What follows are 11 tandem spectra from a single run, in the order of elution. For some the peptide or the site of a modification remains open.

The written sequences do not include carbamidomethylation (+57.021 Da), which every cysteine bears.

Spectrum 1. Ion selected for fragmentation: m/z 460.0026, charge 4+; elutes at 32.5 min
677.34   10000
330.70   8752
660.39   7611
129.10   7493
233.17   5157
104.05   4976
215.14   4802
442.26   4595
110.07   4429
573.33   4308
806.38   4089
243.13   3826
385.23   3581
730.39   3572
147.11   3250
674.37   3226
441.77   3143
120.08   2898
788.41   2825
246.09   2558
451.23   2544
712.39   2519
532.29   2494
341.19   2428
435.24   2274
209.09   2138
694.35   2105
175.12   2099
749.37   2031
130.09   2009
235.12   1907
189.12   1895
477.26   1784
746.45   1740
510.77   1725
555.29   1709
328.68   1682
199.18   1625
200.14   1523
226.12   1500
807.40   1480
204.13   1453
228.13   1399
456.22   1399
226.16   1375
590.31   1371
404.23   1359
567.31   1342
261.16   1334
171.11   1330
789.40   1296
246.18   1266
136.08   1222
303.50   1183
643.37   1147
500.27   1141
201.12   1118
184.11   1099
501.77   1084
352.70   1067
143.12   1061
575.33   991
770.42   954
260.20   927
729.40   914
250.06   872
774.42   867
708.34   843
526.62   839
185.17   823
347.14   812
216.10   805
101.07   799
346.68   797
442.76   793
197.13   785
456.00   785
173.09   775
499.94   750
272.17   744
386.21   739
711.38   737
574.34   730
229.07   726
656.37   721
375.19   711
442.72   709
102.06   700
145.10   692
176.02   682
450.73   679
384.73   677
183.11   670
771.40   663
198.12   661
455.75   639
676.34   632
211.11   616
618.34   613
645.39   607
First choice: not identified

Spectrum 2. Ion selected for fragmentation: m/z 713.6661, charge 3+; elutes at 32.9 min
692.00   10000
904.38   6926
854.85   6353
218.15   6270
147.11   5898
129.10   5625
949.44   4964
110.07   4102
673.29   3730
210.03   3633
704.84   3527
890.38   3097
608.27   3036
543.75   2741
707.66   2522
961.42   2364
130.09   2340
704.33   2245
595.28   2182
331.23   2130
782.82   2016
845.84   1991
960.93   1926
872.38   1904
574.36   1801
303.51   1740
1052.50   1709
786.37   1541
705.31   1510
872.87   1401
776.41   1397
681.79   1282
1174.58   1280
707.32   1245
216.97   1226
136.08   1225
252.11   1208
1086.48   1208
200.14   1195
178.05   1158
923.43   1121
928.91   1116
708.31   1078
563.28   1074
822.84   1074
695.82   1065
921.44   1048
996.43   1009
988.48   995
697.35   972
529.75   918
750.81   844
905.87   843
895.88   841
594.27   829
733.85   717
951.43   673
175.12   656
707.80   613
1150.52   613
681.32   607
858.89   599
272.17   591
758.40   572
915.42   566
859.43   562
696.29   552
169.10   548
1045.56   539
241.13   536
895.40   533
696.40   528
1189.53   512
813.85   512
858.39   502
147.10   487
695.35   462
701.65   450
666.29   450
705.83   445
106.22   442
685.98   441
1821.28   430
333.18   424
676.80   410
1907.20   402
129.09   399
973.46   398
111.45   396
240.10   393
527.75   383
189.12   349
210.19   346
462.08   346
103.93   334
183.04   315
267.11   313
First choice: TREGNDLYHEM(ox)SDSGVIAK with an M+1 precursor - 0.99
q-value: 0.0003 | Order not fixed by the main ion series: T1-D6, S12-D13, S14-G15
Fragment assignments:
110.07	Imm-H
129.10	y1-H2O
130.09	y1-NH3
136.08	Imm-Y
147.11	y1
200.14	y2-H2O
218.15	y2
241.13	b2-NH3
267.11	internal-HE
331.23	y3
543.75	b9^2
574.36	y6
595.28	y11^2
608.27	b10^2
673.29	b6
676.80	y12^2
681.79	b11^2
692.00	parent-CH4SO^3
707.32	parent-H2O^3
707.66	parent-NH3^3
758.40	y8-H2O
776.41	y8
782.82	b13^2
786.37	b7
845.84	b15-H2O^2
854.85	b15^2
895.88	b16-NH3^2
904.38	b16^2
921.44	a8
923.43	y9
949.44	b8
960.93	b17^2
996.43	b18^2
1052.50	y10
1086.48	b9

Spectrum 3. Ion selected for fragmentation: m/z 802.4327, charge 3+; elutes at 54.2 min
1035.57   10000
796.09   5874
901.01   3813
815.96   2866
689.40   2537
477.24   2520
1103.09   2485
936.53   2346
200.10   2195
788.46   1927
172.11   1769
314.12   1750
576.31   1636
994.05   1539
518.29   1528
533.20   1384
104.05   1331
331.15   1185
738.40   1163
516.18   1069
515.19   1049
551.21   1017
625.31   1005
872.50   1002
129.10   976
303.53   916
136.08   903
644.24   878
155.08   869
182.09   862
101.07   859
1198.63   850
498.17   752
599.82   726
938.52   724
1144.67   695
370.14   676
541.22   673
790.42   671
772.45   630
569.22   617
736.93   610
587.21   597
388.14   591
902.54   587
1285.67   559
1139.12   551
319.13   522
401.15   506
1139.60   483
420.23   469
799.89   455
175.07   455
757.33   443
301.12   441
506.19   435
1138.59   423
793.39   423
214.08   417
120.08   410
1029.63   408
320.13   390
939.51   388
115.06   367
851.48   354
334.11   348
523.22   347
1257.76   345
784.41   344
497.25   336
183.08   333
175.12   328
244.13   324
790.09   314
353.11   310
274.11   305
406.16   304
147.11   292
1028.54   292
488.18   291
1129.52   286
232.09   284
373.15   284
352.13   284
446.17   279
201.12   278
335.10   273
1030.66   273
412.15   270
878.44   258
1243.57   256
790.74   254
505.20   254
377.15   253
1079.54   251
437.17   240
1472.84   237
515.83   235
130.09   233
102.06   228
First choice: QAMSDAGLSASQIDKIVLVGGSTR with an M+1 precursor - 0.90
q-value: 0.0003 | Order not fixed by the main ion series: Q1-A2, S11-Q12, D14-I16, G21-T23
Fragment assignments:
101.07	a1
104.05	Imm-M
172.11	a2
175.12	y1
182.09	b2-H2O
183.08	b2-NH3
200.10	b2
201.12	internal-LS
244.13	internal-DK
274.11	internal-SDA
314.12	b3-NH3
331.15	b3
334.11	internal-MSD
401.15	b4-NH3
420.23	y4
477.24	y5
515.19	b5-H2O
516.18	b5-NH3
533.20	b5
576.31	y6
587.21	b6-NH3
644.24	b7-NH3
689.40	y7
736.93	y14^2
757.33	b8-NH3
772.45	y15^2
788.46	y8
796.09	parent-H2O^3
799.89	b16-H2O^2
815.96	y16^2
872.50	y17^2
901.01	y18^2
936.53	y19^2
994.05	y20^2
1103.09	y22^2
1144.67	y11
1243.57	b13-NH3
1257.76	y12
1472.84	y14

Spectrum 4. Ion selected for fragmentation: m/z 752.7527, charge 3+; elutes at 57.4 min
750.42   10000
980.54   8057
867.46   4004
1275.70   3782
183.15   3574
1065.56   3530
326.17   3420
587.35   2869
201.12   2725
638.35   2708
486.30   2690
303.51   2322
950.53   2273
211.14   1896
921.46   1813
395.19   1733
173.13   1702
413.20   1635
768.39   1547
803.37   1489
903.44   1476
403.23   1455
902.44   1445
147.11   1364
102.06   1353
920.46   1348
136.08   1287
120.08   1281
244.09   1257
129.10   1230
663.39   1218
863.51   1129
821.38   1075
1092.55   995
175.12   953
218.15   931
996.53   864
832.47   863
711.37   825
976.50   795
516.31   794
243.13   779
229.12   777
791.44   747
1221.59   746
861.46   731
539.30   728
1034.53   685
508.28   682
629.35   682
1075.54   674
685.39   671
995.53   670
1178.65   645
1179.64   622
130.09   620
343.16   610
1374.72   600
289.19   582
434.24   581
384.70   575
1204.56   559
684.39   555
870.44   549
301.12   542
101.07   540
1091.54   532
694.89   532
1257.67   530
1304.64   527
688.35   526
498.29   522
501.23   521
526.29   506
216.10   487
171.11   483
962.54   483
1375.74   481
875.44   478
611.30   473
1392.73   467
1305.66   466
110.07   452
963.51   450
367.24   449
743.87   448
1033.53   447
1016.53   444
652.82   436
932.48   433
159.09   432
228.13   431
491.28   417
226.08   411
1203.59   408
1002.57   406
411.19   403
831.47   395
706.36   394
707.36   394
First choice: KEDQPIGVIPIDSIYTPITR with an M+1 precursor - 0.99
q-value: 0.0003 | Order not fixed by the main ion series: K1-Q4, P5-I6, P17-T19
Fragment assignments:
101.07	Imm-Q
102.06	Imm-E
136.08	Imm-Y
171.11	internal-IG
173.13	internal-SI-CO
175.12	y1
183.15	internal-PI-CO
201.12	internal-SI
211.14	internal-PI
216.10	internal-DQ-CO
229.12	internal-ID
244.09	internal-DQ
326.17	internal-PID
367.24	internal-PIGV
384.70	b7^2
413.20	internal-PIDS
434.24	b8^2
486.30	y4
501.23	b4
526.29	internal-PIDSI
539.30	b10^2
587.35	y5
629.35	y11-H2O^2
638.35	y11^2
688.35	b13-NH3^2
694.89	y12^2
711.37	b6
750.42	y6
768.39	b7
863.51	y7
867.46	b8
950.53	y8
962.54	b9-H2O
963.51	b9-NH3
980.54	b9
1065.56	y9
1178.65	y10
1275.70	y11
1374.72	b13-H2O
1392.73	b13

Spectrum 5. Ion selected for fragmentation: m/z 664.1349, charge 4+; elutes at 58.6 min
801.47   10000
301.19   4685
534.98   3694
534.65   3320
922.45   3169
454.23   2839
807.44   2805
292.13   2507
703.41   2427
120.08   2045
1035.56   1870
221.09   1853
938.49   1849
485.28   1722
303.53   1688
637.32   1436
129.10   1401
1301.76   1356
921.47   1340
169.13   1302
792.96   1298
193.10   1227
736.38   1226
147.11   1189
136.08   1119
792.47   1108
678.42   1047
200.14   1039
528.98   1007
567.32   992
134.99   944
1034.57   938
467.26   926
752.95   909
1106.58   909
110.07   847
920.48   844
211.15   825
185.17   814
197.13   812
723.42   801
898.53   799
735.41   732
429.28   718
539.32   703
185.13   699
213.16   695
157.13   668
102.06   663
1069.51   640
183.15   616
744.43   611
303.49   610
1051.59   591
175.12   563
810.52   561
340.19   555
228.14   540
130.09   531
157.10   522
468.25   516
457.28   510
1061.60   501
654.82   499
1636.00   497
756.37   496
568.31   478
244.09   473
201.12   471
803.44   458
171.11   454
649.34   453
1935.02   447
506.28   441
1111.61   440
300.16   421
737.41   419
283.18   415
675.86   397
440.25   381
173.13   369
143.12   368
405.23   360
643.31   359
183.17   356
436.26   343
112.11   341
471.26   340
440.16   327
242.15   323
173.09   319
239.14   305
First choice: VGNTLPLENIPVGTVIHNIELKPGK with an M+1 precursor - 0.90
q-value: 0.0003 | Order not fixed by the main ion series: V1-G2, N3-L5, P6-N9, G13-H17, N18-L21, P23-G24
Fragment assignments:
102.06	Imm-E
110.07	Imm-H
129.10	a2
130.09	y1-NH3
147.11	y1
157.10	b2
169.13	internal-PV-CO
173.13	internal-TV-CO
183.15	internal-LP-CO
185.17	internal-VI-CO
197.13	internal-PV
200.14	internal-NI-CO
201.12	internal-TV
211.15	internal-LP
213.16	internal-VI
228.14	internal-NI
244.09	internal-EN
283.18	y3-H2O
301.19	y3
340.19	internal-PLE
429.28	y4
457.28	a5
467.26	b5-H2O
468.25	b5-NH3
485.28	b5
534.65	y15^3
534.98	y15^3 M+1
567.32	internal-PLENI
703.41	y13^2
723.42	y20^3
744.43	y14-NH3^2
752.95	y14^2
792.47	y15-H2O^2
792.96	y15-NH3^2
801.47	y15^2
898.53	y8
920.48	b9-H2O
921.47	b9-NH3
938.49	b9
1034.57	b10-NH3
1051.59	b10

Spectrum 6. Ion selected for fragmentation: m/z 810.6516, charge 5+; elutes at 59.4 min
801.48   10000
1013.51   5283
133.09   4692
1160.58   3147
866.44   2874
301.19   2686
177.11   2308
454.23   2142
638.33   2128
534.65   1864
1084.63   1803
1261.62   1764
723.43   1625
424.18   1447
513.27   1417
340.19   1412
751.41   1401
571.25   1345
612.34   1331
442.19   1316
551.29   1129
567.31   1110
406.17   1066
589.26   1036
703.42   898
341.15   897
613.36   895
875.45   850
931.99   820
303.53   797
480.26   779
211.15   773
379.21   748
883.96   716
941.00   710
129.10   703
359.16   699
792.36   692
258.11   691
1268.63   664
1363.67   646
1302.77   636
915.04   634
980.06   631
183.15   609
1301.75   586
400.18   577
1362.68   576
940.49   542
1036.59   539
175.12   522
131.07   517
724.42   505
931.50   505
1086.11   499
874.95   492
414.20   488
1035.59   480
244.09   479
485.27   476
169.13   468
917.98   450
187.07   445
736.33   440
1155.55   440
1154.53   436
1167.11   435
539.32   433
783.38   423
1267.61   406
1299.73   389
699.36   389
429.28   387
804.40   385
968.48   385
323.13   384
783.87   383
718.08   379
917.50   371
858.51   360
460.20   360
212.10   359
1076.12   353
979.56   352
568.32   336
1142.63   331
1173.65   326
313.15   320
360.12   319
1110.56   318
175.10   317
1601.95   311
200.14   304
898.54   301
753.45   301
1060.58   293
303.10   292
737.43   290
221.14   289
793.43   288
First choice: VGDQIVSGPDADIKVGNTLPLENIPVGTVIHNIELKPGK with an M+2 precursor - 0.90
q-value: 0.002 | Order not fixed by the main ion series: V1-Q4, G8-D10, A11-D12, K14-T18, P20-L21, P25-V26, G27-I30, N32-L35, P37-K39
Fragment assignments:
129.10	a2
301.19	y3
340.19	internal-PLE
341.15	internal-GPDA
400.18	b4
414.20	internal-GDQI
429.28	y4
454.23	internal-PLEN
485.27	a5
513.27	b5
534.65	y15^3
567.31	internal-PLENI
612.34	b6
699.36	b7
703.42	y13^2
723.43	y20^3
801.48	y15^2
874.95	b18-H2O^2
875.45	b18-NH3^2
883.96	b18^2
898.54	y8
915.04	y17^2
931.50	b19-H2O^2
931.99	b19-NH3^2
940.49	b19^2
968.48	b10
979.56	y18^2
980.06	y18^2 M+1
1035.59	y9
1036.59	y9 M+1
1076.12	y20-NH3^2
1084.63	y20^2
1154.53	b12
1167.11	b23^2
1267.61	b13
1601.95	y15

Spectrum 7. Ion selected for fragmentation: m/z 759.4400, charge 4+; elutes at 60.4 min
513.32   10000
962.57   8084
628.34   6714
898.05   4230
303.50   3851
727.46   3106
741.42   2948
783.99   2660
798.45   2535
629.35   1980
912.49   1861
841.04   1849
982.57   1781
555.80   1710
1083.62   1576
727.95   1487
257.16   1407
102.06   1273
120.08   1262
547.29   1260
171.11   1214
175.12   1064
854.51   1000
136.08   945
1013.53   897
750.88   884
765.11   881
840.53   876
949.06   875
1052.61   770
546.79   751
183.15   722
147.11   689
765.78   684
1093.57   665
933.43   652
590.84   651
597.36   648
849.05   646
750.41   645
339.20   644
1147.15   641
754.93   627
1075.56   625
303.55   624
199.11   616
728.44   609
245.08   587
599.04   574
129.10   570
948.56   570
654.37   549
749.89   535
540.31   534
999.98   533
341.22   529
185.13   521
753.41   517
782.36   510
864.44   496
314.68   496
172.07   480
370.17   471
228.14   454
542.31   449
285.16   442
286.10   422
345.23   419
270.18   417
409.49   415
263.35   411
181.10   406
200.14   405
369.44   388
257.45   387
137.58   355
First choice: LGVAQAILHRPALLILDEPTNGLDPAGIR with an M+1 precursor - 0.99
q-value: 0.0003 | Order not fixed by the main ion series: L1-G2, Q5-A6, I7-L14, P25-A26, G27-I28
Fragment assignments:
102.06	Imm-E
171.11	b2
172.07	internal-NG
175.12	y1
181.10	internal-PT-H2O
185.13	internal-AI
199.11	internal-PT
228.14	internal-GVA
245.08	internal-DE
257.16	y5^2
270.18	b3
285.16	internal-NGL
314.68	y6^2
339.20	internal-PAGI
341.22	b4
345.23	y3
370.17	internal-PTNG
513.32	y5
540.31	b6
546.79	y11-H2O^2
547.29	y11-NH3^2
555.80	y11^2
599.04	b17^3
628.34	y6
727.46	b14^2
741.42	y7
754.93	parent-NH3^4
765.11	b22^3
783.99	b15^2
798.45	y8
840.53	b16^2
841.04	b16^2 M+1
898.05	b17^2
912.49	y9
962.57	b18^2
1013.53	y10
1052.61	b20-H2O^2
1093.57	y11-NH3
1147.15	b22^2

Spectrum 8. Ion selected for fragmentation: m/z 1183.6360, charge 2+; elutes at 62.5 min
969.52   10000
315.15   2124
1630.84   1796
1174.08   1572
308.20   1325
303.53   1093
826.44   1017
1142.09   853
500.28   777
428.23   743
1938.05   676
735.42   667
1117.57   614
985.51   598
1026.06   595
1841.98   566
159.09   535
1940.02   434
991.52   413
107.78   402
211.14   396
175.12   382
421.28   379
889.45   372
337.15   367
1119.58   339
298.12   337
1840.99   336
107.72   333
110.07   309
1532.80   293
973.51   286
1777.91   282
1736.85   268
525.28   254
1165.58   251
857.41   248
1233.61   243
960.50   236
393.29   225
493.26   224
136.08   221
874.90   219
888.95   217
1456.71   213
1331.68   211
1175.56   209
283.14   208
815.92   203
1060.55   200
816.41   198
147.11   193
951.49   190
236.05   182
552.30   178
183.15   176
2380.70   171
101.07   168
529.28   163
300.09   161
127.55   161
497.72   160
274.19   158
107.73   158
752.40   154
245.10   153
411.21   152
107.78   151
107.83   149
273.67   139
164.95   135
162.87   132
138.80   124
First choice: WQLPPLPTTTIGSFPQTPEVR with an M+1 precursor - 0.99
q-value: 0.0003 | Order not fixed by the main ion series: W1-Q2, P5-L6, P7-T9, T10-I11, P15-T17, P18-E19
Fragment assignments:
101.07	Imm-Q
159.09	Imm-W
175.12	y1
183.15	internal-LP-CO
211.14	internal-LP
274.19	y2
298.12	b2-NH3
308.20	internal-LPP
315.15	b2
411.21	b3-NH3
421.28	internal-LPPL
428.23	b3
500.28	y4
525.28	b4
735.42	b6
815.92	y15^2
826.44	y7
960.50	y18-H2O^2
969.52	y18^2
973.51	y8
1026.06	y19^2
1060.55	y9
1117.57	y10
1331.68	y12
1630.84	y15
1840.99	y17
1938.05	y18

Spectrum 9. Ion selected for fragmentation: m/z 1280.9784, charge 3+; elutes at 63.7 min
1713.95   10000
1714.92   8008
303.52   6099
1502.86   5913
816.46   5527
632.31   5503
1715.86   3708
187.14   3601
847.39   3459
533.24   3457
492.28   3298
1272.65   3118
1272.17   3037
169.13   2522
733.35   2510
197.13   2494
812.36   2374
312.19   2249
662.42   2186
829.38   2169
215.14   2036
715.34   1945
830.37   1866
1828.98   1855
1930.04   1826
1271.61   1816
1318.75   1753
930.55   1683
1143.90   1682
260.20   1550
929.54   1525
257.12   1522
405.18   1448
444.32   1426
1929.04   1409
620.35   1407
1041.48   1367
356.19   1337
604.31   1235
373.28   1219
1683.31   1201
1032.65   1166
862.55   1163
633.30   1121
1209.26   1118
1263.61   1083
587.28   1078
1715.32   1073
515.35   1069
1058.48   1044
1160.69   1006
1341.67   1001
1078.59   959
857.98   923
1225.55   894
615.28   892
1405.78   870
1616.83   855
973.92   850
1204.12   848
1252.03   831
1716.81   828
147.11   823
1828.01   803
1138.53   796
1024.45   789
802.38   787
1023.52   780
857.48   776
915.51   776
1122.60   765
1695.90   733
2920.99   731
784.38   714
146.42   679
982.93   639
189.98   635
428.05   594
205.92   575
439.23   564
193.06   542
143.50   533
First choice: TLPVPM(ox)MNIVN(deam)GGAHADNNVDVQEFMVLPVGAPTFK with an M+1 precursor - 0.30 or TLPVPMMNIVNGGAHADNNVDVQEFM(ox)VLPVGAPTFK with an M+2 precursor - 0.20 or TLPVPM(ox)MNIVNGGAHADNNVDVQEFMVLPVGAPTFK with an M+2 precursor - 0.10 or TLPVPMM(ox)NIVNGGAHADNNVDVQEFMVLPVGAPTFK with an M+2 precursor - 0.10
Fragment assignments for the first candidate:
147.11	y1
187.14	a2
197.13	b2-H2O
215.14	b2
312.19	b3
492.28	y4
620.35	y6
802.38	b16-NH3^2
816.46	y8
929.54	y9
930.55	y9 M+1
1209.26	y34^3
1341.67	b13
1715.32	y32^2

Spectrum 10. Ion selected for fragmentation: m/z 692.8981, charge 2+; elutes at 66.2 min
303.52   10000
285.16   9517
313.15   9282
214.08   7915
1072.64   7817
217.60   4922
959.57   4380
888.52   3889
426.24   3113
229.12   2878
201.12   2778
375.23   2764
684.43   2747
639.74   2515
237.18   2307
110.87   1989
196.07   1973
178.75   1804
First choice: (ac)-NGVLAGFPLVDIK - 0.85
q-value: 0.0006 | Order not fixed by the main ion series: N1-G2, G6-F7, P8-V10, D11-K13
Fragment assignments:
196.07	b2-H2O
201.12	internal-DI-CO
214.08	b2
229.12	internal-DI
285.16	a3
313.15	b3
375.23	y3
426.24	b4
684.43	y6
888.52	y8
959.57	y9
1072.64	y10

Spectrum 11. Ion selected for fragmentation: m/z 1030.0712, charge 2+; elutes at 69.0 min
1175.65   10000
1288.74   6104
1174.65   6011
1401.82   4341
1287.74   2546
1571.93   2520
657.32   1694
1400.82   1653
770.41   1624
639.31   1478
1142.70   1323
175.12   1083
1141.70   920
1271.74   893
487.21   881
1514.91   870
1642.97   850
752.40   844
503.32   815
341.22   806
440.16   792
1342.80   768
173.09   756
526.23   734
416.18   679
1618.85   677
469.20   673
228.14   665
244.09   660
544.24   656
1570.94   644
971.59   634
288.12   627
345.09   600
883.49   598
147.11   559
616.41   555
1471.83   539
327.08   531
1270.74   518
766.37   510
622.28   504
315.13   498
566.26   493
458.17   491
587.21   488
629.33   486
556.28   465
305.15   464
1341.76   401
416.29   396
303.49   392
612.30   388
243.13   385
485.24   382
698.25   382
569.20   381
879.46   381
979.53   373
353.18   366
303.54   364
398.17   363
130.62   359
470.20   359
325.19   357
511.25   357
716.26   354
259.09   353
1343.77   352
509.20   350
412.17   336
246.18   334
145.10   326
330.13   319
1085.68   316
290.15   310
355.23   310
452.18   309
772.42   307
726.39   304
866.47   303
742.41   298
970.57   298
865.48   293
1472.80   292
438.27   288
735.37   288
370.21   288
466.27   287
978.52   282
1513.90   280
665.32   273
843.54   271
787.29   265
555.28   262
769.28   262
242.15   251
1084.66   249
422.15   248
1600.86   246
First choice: TADQAGLIIPVVITVFEDR with an M+2 precursor - 0.99
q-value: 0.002 | Order not fixed by the main ion series: T1-A2, P10-V11, F16-E17
Fragment assignments:
145.10	a2
173.09	b2
175.12	y1
242.15	internal-AGL
288.12	b3
290.15	y2
315.13	internal-ADQ
355.23	internal-AGLI
370.21	internal-QAGL
398.17	b4-H2O
416.18	b4
469.20	b5-H2O
487.21	b5
526.23	b6-H2O
544.24	b6
566.26	y4
629.33	a7
639.31	b7-H2O
657.32	b7
665.32	y5
742.41	a8
752.40	b8-H2O
766.37	y6
770.41	b8
865.48	b9-H2O
879.46	y7
883.49	b9
978.52	y8
979.53	y8 M+1
1174.65	y10
1175.65	y10 M+1
1287.74	y11
1288.74	y11 M+1
1400.82	y12
1401.82	y12 M+1
1513.90	y13
1514.91	y13 M+1
1570.94	y14

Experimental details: Sample origin: Cohnella sp. The proteins underwent trypsin digestion. How were the spectra acquired? On Q Exactive HF, using HCD.